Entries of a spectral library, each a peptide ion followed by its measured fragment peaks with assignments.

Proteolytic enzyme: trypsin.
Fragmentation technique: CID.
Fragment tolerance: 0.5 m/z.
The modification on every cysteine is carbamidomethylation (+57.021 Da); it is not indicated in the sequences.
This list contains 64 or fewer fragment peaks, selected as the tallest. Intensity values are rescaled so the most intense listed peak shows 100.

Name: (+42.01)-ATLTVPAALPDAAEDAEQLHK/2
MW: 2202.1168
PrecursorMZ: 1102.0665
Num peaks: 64
393.06 9
394.03 4
411.03 50 b4-H2O
412.05 11 b4-H2O iso1
430.11 4
510.14 78 b5-H2O
511.12 22 b5-H2O iso1
578.99 5
662.14 7 y12²⁺
725.02 6 y6
767.07 9 b8
830.34 9
838.42 61 y16²⁺
839.18 28
839.92 11 y7
881.34 4
887.98 18 y17²⁺
938.47 6
951.22 8 y8-H2O
973.30 5
974.47 6
995.39 6
996.44 5
1022.06 6 y9-H2O
1036.10 5
1039.25 5
1039.98 8
1041.02 7
1043.44 10
1045.12 11 y20²⁺
1047.80 4
1050.21 4
1053.02 5
1054.68 4
1064.28 5 a11
1066.36 9
1068.21 7
1070.36 9
1072.54 6
1074.29 5 b11-H2O
1078.99 10
1081.88 6
1084.14 18
1085.31 12
1086.48 12
1111.14 11 y10
1239.27 6
1305.49 5 y12-H2O
1323.25 58 y12
1324.24 51 y12 iso1
1325.28 22
1326.18 9
1436.13 16
1437.40 17
1438.30 8
1474.03 4
1507.32 8 y14
1508.26 6 y14 iso1
1509.68 4
1529.09 4
1675.30 77
1676.36 100
1677.38 37
1678.44 16
Assignment confidence: very high

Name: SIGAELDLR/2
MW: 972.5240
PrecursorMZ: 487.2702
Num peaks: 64
173.09 34 a2
174.05 4
175.08 2
201.03 25 b2
202.06 3
242.01 2
257.99 6 b3
288.07 14 y2
288.94 2
301.08 2
329.00 11 b4
330.13 2
355.08 2
356.69 2
387.20 4
403.06 9 y3
414.49 5
423.00 2
423.72 3
431.61 2
438.23 3
440.06 5 b5-H2O
443.33 3
457.12 2
458.04 7 b5
459.12 2 b5 iso1
466.06 2
466.98 2
469.06 12
470.19 5
471.59 3
475.22 2
477.45 4
478.25 23 precursor-H2O²⁺
479.27 9
481.50 3
482.18 2
516.13 13 y4
517.10 5 y4 iso1
544.23 5
549.33 10
550.10 5
552.93 2
560.87 2
571.13 3 b6
587.02 4
618.24 2
623.82 2
633.14 4
645.17 15 y5
646.16 7 y5 iso1
658.13 4 a7
673.22 2
686.03 9 b7
687.06 2 b7 iso1
716.26 4 y6
724.17 3
734.04 3
750.06 2
751.09 2
772.29 2
773.19 100 y7
774.16 43 y7 iso1
775.09 13
Assignment confidence: very high